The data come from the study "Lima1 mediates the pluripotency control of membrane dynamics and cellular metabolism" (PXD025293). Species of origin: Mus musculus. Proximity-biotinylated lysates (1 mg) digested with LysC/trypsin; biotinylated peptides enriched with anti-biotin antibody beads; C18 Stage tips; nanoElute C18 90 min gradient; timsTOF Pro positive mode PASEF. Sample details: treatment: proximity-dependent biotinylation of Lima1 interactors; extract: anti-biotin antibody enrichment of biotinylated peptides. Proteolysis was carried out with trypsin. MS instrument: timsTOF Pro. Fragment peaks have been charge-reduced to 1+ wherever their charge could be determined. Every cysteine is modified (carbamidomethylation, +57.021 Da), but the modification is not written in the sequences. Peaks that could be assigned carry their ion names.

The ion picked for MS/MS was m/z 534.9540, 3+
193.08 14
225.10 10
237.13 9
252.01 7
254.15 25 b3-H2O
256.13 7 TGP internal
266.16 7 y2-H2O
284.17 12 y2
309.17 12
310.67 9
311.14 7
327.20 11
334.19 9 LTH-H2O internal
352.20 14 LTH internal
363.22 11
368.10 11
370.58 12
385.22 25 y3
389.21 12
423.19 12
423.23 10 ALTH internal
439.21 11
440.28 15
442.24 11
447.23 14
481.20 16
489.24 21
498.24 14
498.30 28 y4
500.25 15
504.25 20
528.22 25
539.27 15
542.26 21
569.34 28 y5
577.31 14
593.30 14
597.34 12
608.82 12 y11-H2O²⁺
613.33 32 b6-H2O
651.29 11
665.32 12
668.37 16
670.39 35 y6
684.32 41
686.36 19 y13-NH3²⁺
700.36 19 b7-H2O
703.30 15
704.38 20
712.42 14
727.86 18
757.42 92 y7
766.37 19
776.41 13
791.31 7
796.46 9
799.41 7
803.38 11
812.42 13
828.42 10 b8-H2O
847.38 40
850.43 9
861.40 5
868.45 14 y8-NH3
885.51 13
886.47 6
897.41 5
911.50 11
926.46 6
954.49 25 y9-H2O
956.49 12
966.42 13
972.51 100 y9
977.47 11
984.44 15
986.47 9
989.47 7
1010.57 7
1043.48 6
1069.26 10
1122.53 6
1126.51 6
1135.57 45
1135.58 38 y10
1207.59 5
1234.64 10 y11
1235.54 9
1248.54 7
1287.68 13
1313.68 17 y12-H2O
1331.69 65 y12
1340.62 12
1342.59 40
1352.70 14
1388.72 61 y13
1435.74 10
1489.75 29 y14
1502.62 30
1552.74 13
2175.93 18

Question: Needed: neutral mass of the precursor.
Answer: 1601.840 Da, the result of (m/z minus 1.00728) times 3.

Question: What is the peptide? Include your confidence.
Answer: LTGPVYSQSTALTHK
Est. probability: 0.99
Could also be: n/a

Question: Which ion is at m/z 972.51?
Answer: m/z 972.51: y9, the last 9 residues (SQSTALTHK), charge 1+.

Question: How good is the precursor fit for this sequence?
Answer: The deviation from the calculated m/z of 534.9544 is -0.7 ppm.